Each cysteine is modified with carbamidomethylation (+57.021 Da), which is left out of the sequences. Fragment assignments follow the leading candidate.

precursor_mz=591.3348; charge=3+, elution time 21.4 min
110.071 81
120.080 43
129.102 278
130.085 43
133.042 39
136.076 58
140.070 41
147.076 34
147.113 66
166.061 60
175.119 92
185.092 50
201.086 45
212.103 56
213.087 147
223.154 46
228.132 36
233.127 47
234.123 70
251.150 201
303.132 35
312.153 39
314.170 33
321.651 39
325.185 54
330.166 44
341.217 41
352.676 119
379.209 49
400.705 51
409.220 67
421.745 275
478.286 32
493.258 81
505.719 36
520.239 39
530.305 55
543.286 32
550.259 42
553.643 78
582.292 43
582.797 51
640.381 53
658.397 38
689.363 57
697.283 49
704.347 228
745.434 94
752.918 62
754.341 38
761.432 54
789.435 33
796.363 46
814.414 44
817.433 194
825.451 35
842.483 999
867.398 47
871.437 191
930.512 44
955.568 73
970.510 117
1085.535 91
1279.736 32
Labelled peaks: {"imm H": 110.07, "y1": 175.12, "int PS": 185.09, "int NP": 212.10, "a2": 223.15, "int NL": 228.13, "b2": 251.15, "int PNL": 325.19, "int NLL": 341.22, "b6++": 352.68, "b3": 379.21, "b7-NH3++": 400.71, "b7++": 409.22, "y7++": 421.75, "y8++": 478.29, "b4": 493.26, "y4": 530.31, "y14+++": 553.64, "y11++": 640.38, "y5": 658.40, "b6": 704.35, "y6": 745.43, "y13-NH3++": 752.92, "y13++": 761.43, "a7": 789.44, "b7": 817.43, "y7-NH3": 825.45, "y7": 842.48, "b8": 930.51, "y8": 955.57, "y11": 1279.74}
Sequence: LHQNPNLLPSKQQVR
Assignment confidence: 99%
Modifications: none
Chemical formula: C77H130N26O22
Error: -1.5 ppm
Explained intensity: 62%
Measured neutral mass: 1770.983 Da

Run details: Experimental condition: run type: standard. The peptide ions were fragmented by HCD. Sample: chemically synthesised peptides.